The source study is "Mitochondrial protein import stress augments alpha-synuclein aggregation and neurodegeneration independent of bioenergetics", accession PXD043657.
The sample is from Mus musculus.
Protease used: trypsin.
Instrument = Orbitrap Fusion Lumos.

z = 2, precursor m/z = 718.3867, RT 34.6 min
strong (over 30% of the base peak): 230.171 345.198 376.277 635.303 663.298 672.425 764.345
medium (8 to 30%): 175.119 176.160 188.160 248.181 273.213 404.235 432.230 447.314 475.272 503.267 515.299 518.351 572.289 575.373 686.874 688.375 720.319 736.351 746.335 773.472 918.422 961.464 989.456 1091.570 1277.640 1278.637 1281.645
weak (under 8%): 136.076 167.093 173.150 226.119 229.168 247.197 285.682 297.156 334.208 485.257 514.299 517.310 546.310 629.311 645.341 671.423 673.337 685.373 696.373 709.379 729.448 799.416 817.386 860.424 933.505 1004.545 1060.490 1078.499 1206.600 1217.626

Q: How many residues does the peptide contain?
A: The peptide has 10 residues.

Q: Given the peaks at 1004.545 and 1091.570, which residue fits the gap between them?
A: Delta = 87.025; match: serine (S) (residue mass 87.032).

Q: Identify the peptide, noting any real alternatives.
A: {"(tmt)-DSAC(cam)TPGAAK(tmt)": 0.99}

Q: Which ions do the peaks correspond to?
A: y1 = 376.277, y2 = 447.314, y3 = 518.351, y4 = 575.373, y5 = 672.425, y6 = 773.472, y7 = 933.505, y8 = 1004.545, y9 = 1091.570, b1 = 345.198, b2 = 432.230, b3 = 503.267, b4 = 663.298, b5 = 764.345, b7 = 918.422, b8 = 989.456, b9 = 1060.490, b3-H2O = 485.257, b5-H2O = 746.335, a2 = 404.235, a3 = 475.272, a4 = 635.303, a5 = 736.351, a8 = 961.464, precursor-H2O 2+ = 709.379, internal PGA = 226.119, internal PGAA = 297.156, whole tag = 230.171

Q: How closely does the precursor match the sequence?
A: Error in ppm: +3.2 (calculated m/z 718.3844).

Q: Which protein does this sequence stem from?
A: Potassium/sodium hyperpolarization-activated cyclic nucleotide-gated channel 2 (Hcn2, O88703), residues 66 to 75.